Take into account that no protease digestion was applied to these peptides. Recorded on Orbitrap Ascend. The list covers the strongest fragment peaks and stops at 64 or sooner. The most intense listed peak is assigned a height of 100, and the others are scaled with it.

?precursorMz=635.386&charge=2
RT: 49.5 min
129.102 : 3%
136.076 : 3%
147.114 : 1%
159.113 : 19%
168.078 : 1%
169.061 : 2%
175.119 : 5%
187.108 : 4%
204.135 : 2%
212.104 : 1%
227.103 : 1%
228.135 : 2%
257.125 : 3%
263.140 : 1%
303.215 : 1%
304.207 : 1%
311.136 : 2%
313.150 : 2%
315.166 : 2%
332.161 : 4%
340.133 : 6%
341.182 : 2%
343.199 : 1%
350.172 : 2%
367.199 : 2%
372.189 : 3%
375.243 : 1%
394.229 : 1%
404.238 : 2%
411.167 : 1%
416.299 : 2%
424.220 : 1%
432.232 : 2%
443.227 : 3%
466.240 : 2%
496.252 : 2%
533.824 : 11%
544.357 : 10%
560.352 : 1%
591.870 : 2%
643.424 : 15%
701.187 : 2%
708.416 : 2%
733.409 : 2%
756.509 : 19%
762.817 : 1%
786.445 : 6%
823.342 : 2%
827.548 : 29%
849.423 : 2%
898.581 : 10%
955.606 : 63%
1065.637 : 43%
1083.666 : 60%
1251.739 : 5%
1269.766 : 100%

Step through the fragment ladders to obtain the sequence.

The precursor is at m/z 635.386, its charge is 2+, and its neutral mass is 1268.757 Da.

The y ladder begins at 19.018 (water plus a proton) and is read from the C-terminus:
y1 175.119: +156.101 = R
y2 303.215: +128.096 = K
y3 416.299: +113.084 = L/I
y4 544.357: +128.058 = Q
y5 643.424: +99.067 = V
y6 756.509: +113.085 = L/I
y7 827.548: +71.039 = A
y8 898.581: +71.033 = A
y9 955.606: +57.025 = G
y10 1083.666: +128.060 = Q
From the last y ion to the whole peptide (MH+): 186.10 = a mass that would fit W, or S + V

b-ion series, N-terminus onward, starting at 1.007 (a proton):
b2 187.108: +186.101 = a mass that would fit S + V
b3 315.166: +128.058 = Q
b4 372.189: +57.023 = G
b5 443.227: +71.038 = A

Partial sequence: (186.101 Da)QGAALVQLKR. I and L are not distinguished.

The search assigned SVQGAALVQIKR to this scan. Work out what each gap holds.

Gap 186.101 -> SV (186.100)
The whole peptide comes to 1268.756 Da, against 1268.757 measured.

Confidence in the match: 0.99
Identified fragments:
- a2, 159.113
- y1, 175.119
- b2, 187.108
- int. VQ, 228.135
- int. QGA, 257.125
- y2, 303.215
- b3, 315.166
- b4, 372.189
- y3, 416.299
- b5, 443.227
- b6-H2O, 496.252
- y10-NH3^2+, 533.824
- y4, 544.357
- y11^2+, 591.870
- y5, 643.424
- y6, 756.509
- y7, 827.548
- y8, 898.581
- y9, 955.606
- y10, 1083.666
- precursor, 1269.766